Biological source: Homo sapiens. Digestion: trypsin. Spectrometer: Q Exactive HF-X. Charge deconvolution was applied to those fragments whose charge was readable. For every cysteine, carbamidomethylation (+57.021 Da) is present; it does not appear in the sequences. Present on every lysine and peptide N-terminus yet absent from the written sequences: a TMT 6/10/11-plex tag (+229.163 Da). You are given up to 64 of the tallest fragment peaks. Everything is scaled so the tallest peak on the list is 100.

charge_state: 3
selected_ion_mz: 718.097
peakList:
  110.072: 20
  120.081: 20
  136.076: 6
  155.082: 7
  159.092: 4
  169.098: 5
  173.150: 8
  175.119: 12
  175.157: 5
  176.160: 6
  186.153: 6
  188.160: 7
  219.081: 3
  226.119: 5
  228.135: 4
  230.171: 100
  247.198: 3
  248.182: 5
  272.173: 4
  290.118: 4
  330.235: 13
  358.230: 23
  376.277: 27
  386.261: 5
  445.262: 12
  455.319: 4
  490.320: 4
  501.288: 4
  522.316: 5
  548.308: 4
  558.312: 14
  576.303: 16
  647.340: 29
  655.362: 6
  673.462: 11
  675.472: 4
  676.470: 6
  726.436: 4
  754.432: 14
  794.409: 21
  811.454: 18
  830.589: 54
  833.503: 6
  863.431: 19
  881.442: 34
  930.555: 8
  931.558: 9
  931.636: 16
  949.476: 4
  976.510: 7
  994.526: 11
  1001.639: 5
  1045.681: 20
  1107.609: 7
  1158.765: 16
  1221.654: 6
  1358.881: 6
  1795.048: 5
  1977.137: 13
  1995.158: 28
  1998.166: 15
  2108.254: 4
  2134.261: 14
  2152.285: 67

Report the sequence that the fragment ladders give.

The precursor's neutral mass is 2151.269 Da, given m/z 718.097 and charge 3+.

y fragments, read from the C-terminus, starting with one water and one proton (19.018):
y1 376.277: +357.259 = K(+229.16)
y3 830.589: +454.312 = a gap that may be K(+229.16) + P (this step gives no order)
y4 931.636: +101.047 = T
y5 1045.681: +114.045 = N
y6 1158.765: +113.084 = L/I
y8 1358.881: +200.116 = a gap that may be L/I + S, or T + V (this step gives no order)
y? 1795.048: +436.167 = a gap of unknown composition
What remains between the final y ion and the whole peptide (MH+)? 357.23 = Q with the terminal +229.16

b series, read from the N-terminus, beginning at a proton (1.007):
b1 358.230: +357.223 = Q with the terminal +229.16
b2 445.262: +87.032 = S
b3 576.303: +131.041 = M
b4 647.340: +71.037 = A
b5 794.409: +147.069 = F
b6 881.442: +87.033 = S
b7 994.526: +113.084 = L/I
b8 1107.609: +113.083 = L/I
b9 1221.654: +114.045 = N

The steps fix QSMAFSLLNT[gap 454.312]K, where a mass stands for residues that they leave open. I and L are not distinguished.

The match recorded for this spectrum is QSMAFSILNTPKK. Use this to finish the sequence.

The gap of 454.312 is PK(+229.16), calculated 454.311.
The whole peptide comes to 2151.269 Da, against 2151.269 measured.

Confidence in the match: 0.99
Identified fragments: imm. F 120.081; internal-SM 219.081; internal-LN 228.135; whole tag 230.171; internal-SMA 290.118; a1+ 330.235; b1+ 358.230; y1+ 376.277; b2+ 445.262; internal-PK 455.319; a3+ 548.308; b3+ 576.303; b4+ 647.340; b5+ 794.409; y3+ 830.589; b6-H2O+ 863.431; b6+ 881.442; y4+ 931.636; b7-H2O+ 976.510; b7+ 994.526; y5+ 1045.681; b8+ 1107.609; y6+ 1158.765; b9+ 1221.654; y8+ 1358.881; y12+ 1795.048; prec+ 2152.285